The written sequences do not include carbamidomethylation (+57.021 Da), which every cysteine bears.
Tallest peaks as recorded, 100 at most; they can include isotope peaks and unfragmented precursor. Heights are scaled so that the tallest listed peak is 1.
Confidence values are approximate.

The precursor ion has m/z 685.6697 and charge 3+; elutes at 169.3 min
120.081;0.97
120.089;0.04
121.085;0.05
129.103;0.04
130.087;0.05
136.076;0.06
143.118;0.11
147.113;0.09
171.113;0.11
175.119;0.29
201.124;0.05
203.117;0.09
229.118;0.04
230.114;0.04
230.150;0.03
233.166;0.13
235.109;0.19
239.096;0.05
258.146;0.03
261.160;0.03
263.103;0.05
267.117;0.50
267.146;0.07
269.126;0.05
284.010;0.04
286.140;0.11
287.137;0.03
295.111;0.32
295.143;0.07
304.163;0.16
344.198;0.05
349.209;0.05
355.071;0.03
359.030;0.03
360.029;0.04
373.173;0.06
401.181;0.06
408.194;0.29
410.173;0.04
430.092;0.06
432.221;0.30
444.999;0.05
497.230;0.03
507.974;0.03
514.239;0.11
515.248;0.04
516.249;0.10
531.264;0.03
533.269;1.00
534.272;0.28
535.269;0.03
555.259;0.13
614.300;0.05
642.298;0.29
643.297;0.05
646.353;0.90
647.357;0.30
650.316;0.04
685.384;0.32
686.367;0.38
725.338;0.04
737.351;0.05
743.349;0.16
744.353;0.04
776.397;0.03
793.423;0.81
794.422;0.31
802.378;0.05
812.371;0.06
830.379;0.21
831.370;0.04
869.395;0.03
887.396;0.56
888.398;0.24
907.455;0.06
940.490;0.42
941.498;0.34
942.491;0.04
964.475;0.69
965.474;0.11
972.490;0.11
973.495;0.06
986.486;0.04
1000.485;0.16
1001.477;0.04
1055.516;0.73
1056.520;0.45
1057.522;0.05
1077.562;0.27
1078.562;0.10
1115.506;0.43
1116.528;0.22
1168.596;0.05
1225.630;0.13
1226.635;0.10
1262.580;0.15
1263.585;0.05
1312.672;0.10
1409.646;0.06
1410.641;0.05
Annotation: 175.119 is y1 +R, 304.163 is y2 +E, 432.221 is y3 +Q, 533.269 is y4 +T, 646.353 is y5 +I, 793.423 is y6 +F, 940.490 is y7 +F, 1055.516 is y8 +D, 1168.596 is y9 +I, 1225.630 is y10 +G, 514.239 is b5, 642.298 is b6 +Q, 743.349 is b7 +T, 830.379 is b8 +S, 887.396 is b9 +G, 1000.485 is b10 +I, 1115.506 is b11 +D, 1262.580 is b12 +F, 1409.646 is b13 +F, 287.137 is y2-NH3, 776.397 is y6-NH3, 269.126 is b2-NH3, 725.338 is b7-H2O, 812.371 is b8-H2O, 869.395 is b9-H2O, 614.300 is a6, 802.378 is a8, 972.490 is a10, 143.118 is internal GI-CO, 171.113 is internal GI, 201.124 is internal ID-CO, 229.118 is internal ID, 230.114 is internal QT, 233.166 is internal FI-CO, 235.109 is internal DF-CO, 258.146 is internal SGI, 261.160 is internal FI, 263.103 is internal DF, 286.140 is internal GID, 295.143 is internal FF, 373.173 is internal SGID, 401.181 is internal GNQT, 410.173 is internal DFF, 120.081 is imm. F, 121.085 is imm. F 13C, 534.272 is y4 13C, 643.297 is b6 13C, 647.357 is y5 13C, 744.353 is b7 13C, 794.422 is y6 13C, 888.398 is b9 13C, 941.498 is y7 13C, 973.495 is a10 13C, 1056.520 is y8 13C, 1057.522 is y8 13C2, 1226.635 is y10 13C, 1263.585 is b12 13C, 1410.641 is b13 13C
Potential peptides: {"ERGGNQTSGIDFFITQER": "99%"}
Molecular formula: C87H135N27O31 | Theoretical neutral mass: 2053.9817 Da | Bond coverage: 13 of 17 | Protein match: Nonsense-mediated mRNA decay factor SMG9 (SMG9, Q9H0W8) | Protein's organism: Homo sapiens | Neutral mass: 2053.987 Da

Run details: Taxon: Homo sapiens. The sample: strain: HEK293T; material: cells; method: Q Exactive, data-dependent MS/MS. Digested with trypsin. Tandem mass spectra were obtained by HCD.